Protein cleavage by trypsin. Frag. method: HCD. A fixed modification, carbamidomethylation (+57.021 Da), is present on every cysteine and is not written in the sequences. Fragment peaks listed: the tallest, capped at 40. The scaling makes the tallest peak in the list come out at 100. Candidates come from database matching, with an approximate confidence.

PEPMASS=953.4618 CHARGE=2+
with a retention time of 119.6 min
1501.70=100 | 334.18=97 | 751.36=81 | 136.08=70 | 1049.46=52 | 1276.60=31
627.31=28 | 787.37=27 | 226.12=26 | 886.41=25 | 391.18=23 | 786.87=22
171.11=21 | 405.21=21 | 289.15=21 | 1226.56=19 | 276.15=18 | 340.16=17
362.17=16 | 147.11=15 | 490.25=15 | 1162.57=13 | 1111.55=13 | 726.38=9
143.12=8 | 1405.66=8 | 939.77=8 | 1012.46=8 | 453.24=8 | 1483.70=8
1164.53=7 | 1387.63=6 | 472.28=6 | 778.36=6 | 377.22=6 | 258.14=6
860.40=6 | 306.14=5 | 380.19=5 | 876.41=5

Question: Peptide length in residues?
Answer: 16 residues long.

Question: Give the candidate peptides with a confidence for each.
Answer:
- AVYAPQNIYCVHVDEK: high, 99%

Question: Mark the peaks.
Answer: 136.08 Imm-Y, 143.12 a2, 147.11 y1, 171.11 b2, 226.12 internal PQ, 258.14 y2-18, 276.15 y2, 334.18 b3, 340.16 internal PQN, 377.22 a4, 391.18 y3, 405.21 b4, 490.25 y4, 627.31 y5, 726.38 y6, 751.36 y12(2+), 778.36 y13-17(2+), 786.87 y13(2+), 787.37 y13(2+) 13C, 886.41 y7, 1049.46 y8, 1162.57 y9, 1276.60 y10, 1387.63 y11-17, 1483.70 y12-18, 1501.70 y12

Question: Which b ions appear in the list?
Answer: b2, b3 and b4.